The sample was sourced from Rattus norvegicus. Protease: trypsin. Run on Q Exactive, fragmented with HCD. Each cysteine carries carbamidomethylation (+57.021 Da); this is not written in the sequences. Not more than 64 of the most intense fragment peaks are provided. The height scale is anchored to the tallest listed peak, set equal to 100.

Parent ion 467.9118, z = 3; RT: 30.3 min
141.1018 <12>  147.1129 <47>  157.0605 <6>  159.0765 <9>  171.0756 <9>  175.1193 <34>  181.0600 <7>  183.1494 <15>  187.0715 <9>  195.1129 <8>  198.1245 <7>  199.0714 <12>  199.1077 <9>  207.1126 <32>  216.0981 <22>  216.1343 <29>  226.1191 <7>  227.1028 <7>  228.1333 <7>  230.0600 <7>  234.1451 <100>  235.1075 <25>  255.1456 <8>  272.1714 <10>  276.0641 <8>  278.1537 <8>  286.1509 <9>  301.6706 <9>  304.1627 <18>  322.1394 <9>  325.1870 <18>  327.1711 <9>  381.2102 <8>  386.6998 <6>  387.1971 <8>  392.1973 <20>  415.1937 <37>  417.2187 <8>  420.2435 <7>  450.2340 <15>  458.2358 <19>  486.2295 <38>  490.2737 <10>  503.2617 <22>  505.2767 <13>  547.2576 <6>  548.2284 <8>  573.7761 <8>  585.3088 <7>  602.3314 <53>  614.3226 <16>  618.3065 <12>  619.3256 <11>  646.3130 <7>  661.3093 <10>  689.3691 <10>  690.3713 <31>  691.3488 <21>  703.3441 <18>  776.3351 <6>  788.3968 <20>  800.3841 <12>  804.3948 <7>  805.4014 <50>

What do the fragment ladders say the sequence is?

Precursor record: m/z 467.9118 | charge 3+ | neutral mass 1400.714 Da.

Stepping through the y ions from the C-terminus, beginning from water plus a proton (19.018):
y1 147.1129: +128.0951 = K
y2 278.1537: +131.0408 = M
y3 392.1973: +114.0436 = N
y4 505.2767: +113.0794 = L/I
y5 602.3314: +97.0547 = P
y? 788.3968: +186.0654 = a gap (could be W, or A + D, or E + G, in either order)
Intact peptide (MH+) less the final y ion: 613.32 = an open gap

b ladder (N-terminus first), start = proton (1.007):
b2 286.1509: +285.1436 = a gap (could be E + R, or V + W, in either order)
b3 415.1937: +129.0428 = E
b4 486.2295: +71.0358 = A
b5 614.3226: +128.0931 = K
b? 800.3841: +186.0615 = a gap (could be W, or A + D, or E + G, in either order)

From these steps alone: {285.1436}EAK{186.0615}PLNMK. L is written for L/I.

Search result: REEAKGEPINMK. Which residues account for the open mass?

285.1436 = RE (calculated 285.144)
186.0615 = GE (calculated 186.064)
Its calculated mass is 1400.708 Da, and the precursor gives 1400.714.

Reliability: 99%
Peak annotations:
147.1129	y1
278.1537	y2
392.1973	y3
505.2767	y4
602.3314	y5
301.6706	y5++
788.3968	y7
286.1509	b2
415.1937	b3
486.2295	b4
614.3226	b5
800.3841	b7
585.3088	y5-NH3
450.2340	y8-NH3++
235.1075	b4-NH3++
327.1711	b6-H2O++
387.1971	a3
458.2358	a4
325.1870	internal PIN